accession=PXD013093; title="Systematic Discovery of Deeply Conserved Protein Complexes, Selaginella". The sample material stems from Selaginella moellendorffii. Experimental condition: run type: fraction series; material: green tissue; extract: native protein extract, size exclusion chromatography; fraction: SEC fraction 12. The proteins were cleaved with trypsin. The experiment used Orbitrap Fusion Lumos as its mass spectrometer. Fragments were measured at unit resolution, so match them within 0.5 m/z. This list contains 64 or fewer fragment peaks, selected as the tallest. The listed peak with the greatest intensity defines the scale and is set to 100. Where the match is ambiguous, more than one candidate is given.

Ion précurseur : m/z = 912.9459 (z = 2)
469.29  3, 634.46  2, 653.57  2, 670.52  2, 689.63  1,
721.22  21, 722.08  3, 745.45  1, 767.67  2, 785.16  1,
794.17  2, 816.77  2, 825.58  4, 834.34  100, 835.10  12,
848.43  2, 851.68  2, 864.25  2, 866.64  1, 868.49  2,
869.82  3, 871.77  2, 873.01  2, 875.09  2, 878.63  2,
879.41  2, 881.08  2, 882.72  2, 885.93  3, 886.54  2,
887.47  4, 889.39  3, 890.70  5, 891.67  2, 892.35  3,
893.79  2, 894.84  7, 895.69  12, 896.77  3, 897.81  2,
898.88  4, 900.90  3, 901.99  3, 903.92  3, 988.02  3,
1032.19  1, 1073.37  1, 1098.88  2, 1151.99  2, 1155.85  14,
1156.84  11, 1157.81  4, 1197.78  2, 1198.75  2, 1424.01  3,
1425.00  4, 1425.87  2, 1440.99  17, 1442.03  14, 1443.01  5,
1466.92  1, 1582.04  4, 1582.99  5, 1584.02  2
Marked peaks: 721.22 -> y(14)++ | 834.34 -> y(16)++ | 1155.85 -> y(11) | 1156.84 -> y(11) isotope | 1424.01 -> y(14)-NH3 | 1440.99 -> y(14) | 1442.03 -> y(14) isotope | 1582.04 -> b(16) | 1582.99 -> b(16) isotope
Hits:
  SAPEPSTPATVIEADDPK, probability 0.99
Precursor mass error: -0.9 ppm | Intensity explained: 55% | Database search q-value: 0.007 | Measured neutral mass: 1823.877 Da